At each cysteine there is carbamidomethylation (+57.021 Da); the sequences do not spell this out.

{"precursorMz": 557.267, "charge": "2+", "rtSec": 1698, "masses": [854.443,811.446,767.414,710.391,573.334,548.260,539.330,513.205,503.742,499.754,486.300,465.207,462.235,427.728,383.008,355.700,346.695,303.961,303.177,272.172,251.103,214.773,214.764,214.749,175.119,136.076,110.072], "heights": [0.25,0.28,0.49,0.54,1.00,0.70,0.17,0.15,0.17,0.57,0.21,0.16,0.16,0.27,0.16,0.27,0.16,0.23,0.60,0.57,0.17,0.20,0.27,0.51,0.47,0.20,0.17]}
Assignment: DGSSGHSTLPR
Confidence in the match: very strong, 99%
Formula: C44H72N16O18
Matched intensity: 64%
Bond coverage: 8 of 10
Species: Mus musculus
Measured neutral mass: 1112.519 Da
Order not fixed by the main ion series: G2-S3, T8-L9
Marked peaks:
| m/z | ion |
|---|---|
| 175.119 | y1 |
| 272.172 | y2 |
| 486.300 | y4 |
| 573.334 | y5 |
| 710.391 | y6 |
| 355.700 | y6++ |
| 767.414 | y7 |
| 854.443 | y8 |
| 427.728 | y8++ |
| 499.754 | y10++ |
| 346.695 | y6-H2O++ |
| 462.235 | y9-H2O++ |
| 548.260 | p-H2O++ |
| 110.072 | imm. H |

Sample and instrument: Taxon: Mus musculus. Digestion protease: trypsin. MS used: Q Exactive HF.